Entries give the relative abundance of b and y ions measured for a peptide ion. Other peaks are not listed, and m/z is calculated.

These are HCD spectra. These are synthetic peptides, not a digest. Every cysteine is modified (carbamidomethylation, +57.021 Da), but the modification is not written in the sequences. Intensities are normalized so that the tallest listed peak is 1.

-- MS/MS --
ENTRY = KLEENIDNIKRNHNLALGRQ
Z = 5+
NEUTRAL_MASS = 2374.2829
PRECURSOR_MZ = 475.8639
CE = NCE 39
#M/Z | Rel. Int. | assignment
147.076 | 0.329 | y1+
237.145 | 0.035 | y4++
242.186 | 0.176 | b2+
303.178 | 0.035 | y2+
360.199 | 0.871 | y3+
371.229 | 0.176 | b3+
454.757 | 0.024 | y8++
473.283 | 1.000 | y4+
473.948 | 0.024 | y12+++
500.271 | 0.153 | b4+
511.962 | 0.024 | y13+++
535.280 | 0.024 | b9++
544.320 | 0.694 | y5+
550.305 | 0.082 | y14+++
573.636 | 0.035 | b14+++
589.829 | 0.118 | y10++
614.314 | 0.118 | b5+
653.876 | 0.153 | y11++
657.404 | 0.223 | y6+
710.418 | 0.071 | y12++
767.440 | 0.035 | y13++
771.447 | 0.141 | y7+
824.953 | 0.047 | y14++

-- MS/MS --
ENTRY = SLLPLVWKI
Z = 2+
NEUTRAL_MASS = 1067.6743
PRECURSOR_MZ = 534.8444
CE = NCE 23
#M/Z | Rel. Int. | assignment
132.102 | 0.020 | y1+
201.123 | 0.530 | b2+
260.197 | 0.070 | y2+
314.207 | 0.270 | b3+
378.244 | 0.350 | y6++
434.786 | 0.250 | y7++
446.276 | 0.060 | y3+
545.345 | 0.030 | y4+
623.413 | 0.040 | b6+
658.429 | 0.020 | y5+
755.481 | 1.000 | y6+
809.492 | 0.040 | b7+
868.565 | 0.250 | y7+

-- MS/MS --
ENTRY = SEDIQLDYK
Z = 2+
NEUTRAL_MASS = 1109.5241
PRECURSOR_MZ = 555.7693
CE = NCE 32
#M/Z | Rel. Int. | assignment
147.113 | 0.160 | y1+
217.082 | 0.800 | b2+
310.176 | 0.710 | y2+
332.109 | 0.820 | b3+
425.203 | 0.340 | y3+
445.193 | 0.050 | b4+
538.287 | 0.390 | y4+
573.251 | 0.020 | b5+
666.346 | 0.430 | y5+
779.430 | 0.310 | y6+
894.457 | 1.000 | y7+
1023.499 | 0.040 | y8+

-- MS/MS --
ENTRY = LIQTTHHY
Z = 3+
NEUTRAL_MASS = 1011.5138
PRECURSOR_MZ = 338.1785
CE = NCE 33
#M/Z | Rel. Int. | assignment
182.081 | 0.190 | y1+
227.175 | 0.030 | b2+
228.603 | 0.040 | y3++
279.127 | 0.060 | y4++
319.140 | 1.000 | y2+
329.651 | 0.020 | y5++
456.199 | 0.240 | y3+
557.247 | 0.110 | y4+
658.294 | 0.200 | y5+
786.353 | 0.050 | y6+